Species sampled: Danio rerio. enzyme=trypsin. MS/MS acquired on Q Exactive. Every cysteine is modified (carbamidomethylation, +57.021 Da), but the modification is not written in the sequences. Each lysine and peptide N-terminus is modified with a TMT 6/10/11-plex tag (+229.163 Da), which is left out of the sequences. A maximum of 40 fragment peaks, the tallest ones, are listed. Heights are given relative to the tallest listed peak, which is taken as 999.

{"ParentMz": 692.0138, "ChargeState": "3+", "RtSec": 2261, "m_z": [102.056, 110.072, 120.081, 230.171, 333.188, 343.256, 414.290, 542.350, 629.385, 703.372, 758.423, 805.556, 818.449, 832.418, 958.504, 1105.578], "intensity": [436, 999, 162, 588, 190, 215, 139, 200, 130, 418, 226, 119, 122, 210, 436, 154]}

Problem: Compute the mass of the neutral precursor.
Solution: Subtract 1.00728 from the m/z and multiply the result by 3: 2073.020 Da.

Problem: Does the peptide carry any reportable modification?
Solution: None to report.

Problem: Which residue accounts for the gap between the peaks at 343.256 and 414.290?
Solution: Observed difference: 71.034. Matching residue: alanine (A). Residue mass: 71.037.

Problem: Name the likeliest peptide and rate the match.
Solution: IAQSEAEFHEQLESAR (99%)

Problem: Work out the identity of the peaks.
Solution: 333.188 [y(3)], 703.372 [y(6)], 832.418 [y(7)], 343.256 [b(1)], 414.290 [b(2)], 542.350 [b(3)], 629.385 [b(4)], 758.423 [b(5)], 958.504 [b(7)], 1105.578 [b(8)], 102.056 [immonium E], 110.072 [immonium H], 120.081 [immonium F], 230.171 [intact tag]

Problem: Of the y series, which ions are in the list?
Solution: y3, y6 and y7.

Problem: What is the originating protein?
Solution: Methylcrotonoyl-CoA carboxylase subunit alpha, mitochondrial (mccc1, A0A0R4IH35), residues 204 to 219.

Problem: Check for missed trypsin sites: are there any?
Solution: No missed sites.